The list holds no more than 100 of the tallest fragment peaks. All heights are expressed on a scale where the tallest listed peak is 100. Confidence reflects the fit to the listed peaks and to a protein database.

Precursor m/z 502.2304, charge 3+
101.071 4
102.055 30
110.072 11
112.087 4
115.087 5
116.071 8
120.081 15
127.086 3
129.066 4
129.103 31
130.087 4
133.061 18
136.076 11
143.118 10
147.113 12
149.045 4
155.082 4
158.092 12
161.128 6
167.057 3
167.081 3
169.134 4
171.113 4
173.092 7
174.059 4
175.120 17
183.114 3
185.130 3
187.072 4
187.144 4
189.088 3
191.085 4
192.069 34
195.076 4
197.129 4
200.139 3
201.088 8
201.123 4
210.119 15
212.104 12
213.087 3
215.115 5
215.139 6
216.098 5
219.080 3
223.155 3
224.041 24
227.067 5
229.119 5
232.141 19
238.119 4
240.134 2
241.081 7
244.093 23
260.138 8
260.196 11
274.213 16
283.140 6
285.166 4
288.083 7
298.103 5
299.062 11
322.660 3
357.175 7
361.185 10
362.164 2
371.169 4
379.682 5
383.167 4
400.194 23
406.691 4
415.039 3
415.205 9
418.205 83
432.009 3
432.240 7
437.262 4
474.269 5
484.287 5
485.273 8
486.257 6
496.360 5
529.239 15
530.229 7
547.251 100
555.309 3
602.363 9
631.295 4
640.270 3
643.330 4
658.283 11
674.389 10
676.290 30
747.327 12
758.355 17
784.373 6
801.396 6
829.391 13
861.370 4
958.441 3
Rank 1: no peptide assigned
Measured neutral mass: 1503.669 Da

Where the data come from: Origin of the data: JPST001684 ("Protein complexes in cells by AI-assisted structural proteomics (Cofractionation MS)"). Species of origin: Bacillus subtilis subsp. subtilis str. 168. Conditions of this sample: strain: 168. Cleaved with trypsin. Spectra were acquired on Q Exactive.